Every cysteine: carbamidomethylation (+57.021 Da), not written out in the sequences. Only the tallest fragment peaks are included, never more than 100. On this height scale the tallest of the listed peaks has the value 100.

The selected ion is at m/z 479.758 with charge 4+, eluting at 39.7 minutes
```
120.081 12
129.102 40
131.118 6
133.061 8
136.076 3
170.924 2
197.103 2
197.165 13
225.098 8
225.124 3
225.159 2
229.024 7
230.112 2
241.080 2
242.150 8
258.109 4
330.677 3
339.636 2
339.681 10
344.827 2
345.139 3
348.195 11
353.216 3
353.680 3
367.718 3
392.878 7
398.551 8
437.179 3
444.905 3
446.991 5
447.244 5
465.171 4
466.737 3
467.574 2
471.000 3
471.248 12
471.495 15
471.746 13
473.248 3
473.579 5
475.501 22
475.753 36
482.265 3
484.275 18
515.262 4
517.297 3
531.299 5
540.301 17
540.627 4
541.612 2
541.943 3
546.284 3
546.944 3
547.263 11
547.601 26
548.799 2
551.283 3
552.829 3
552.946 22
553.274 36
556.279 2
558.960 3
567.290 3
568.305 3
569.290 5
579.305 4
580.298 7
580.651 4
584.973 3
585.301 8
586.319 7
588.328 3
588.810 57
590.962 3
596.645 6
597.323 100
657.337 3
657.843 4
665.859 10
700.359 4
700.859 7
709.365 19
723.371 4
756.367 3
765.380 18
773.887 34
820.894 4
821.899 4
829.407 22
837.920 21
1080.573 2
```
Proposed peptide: KIQESHPELRRVYFN (very high, 99%)
Modified residues: none
Elemental formula: C86H134N26O24
Calculated monoisotopic mass: 1915.0064 Da
Share of listed intensity explained: 56%
Bonds covered: 9 of 14
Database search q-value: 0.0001
Annotation: 597.323 y_9++; 588.810 y_9-NH3++; 475.753 parent-NH3++++ isotope; 773.887 y_12++; 829.407 y_13-NH3++; 475.501 parent-NH3++++; 837.920 y_13++; 709.365 y_11++; 484.275 y_7++; 765.380 y_12-NH3++; 120.081 imm F; 665.859 y_10++; 225.098 int. SH; 133.061 y_1; 242.150 int. IQ; 398.551 y_9+++; 586.319 b_5; 700.859 y_11-NH3++; 596.645 y_14+++; 569.290 b_5-NH3; 473.579 y_11+++ isotope; 258.109 int. QE; 657.843 y_10-NH3++ isotope; 700.359 y_11-H2O++; 723.371 b_6; 353.216 b_3-NH3; 136.076 imm Y; 657.337 y_10-NH3++; 568.305 b_5-H2O; 473.248 y_11+++; 482.265 b_4-NH3; 353.680 b_6-NH3++; 588.328 y_9-H2O++; 345.139 int. QES; 548.799 y_8++; 225.159 b_2-NH3; 197.103 int. SH-CO; 230.112 int. QE-CO

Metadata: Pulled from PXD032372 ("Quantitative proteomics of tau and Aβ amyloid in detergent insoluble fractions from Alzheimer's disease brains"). Material from Homo sapiens was analysed. Conditions of this sample: material: frontal cortex; clinical group: Alzheimer's disease. Protease used: Lys-N. Acquisition: HCD on Orbitrap Eclipse.